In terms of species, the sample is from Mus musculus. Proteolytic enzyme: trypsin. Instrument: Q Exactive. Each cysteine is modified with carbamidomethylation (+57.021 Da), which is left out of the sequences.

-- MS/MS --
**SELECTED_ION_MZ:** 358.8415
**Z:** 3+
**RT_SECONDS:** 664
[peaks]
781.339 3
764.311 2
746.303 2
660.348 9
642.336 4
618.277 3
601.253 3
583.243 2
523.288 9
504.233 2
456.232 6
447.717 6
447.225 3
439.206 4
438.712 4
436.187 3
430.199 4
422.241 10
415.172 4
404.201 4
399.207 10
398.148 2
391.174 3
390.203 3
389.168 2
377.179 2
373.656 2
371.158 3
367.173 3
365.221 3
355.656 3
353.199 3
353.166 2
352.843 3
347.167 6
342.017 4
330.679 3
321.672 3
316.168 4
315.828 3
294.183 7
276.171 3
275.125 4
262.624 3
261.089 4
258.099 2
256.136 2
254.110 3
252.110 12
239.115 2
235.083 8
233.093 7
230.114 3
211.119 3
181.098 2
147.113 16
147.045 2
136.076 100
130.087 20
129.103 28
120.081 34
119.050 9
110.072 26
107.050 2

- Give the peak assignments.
  147.113 [y1]; 294.183 [y2]; 365.221 [y3]; 422.241 [y4]; 523.288 [y5]; 660.348 [y6]; 330.679 [y6²⁺]; 399.207 [y7²⁺]; 456.232 [y8²⁺]; 415.172 [b3]; 355.656 [b6²⁺]; 781.339 [b7]; 391.174 [b7²⁺]; 129.103 [y1-H2O]; 130.087 [y1-NH3]; 276.171 [y2-H2O]; 642.336 [y6-H2O]; 321.672 [y6-H2O²⁺]; 390.203 [y7-H2O²⁺]; 447.225 [y8-H2O²⁺]; 447.717 [y8-NH3²⁺]; 261.089 [b2-NH3]; 398.148 [b3-NH3]; 764.311 [b7-NH3]; 352.843 [precursor-H2O³⁺]; 353.166 [precursor-NH3³⁺]; 211.119 [HT-CO internal]; 230.114 [TGA internal]; 239.115 [HT internal]; 252.110 [NH internal]; 275.125 [HH internal]; 367.173 [HTGA internal]; 389.168 [NHH internal]; 110.072 [immonium H]; 120.081 [immonium F]; 136.076 [immonium Y]

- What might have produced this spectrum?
  YNHHTGAFK (prob. 90%)

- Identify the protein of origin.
  Cilia- and flagella-associated protein 276 (Cfap276, Q9DAD0), residues 79 to 87.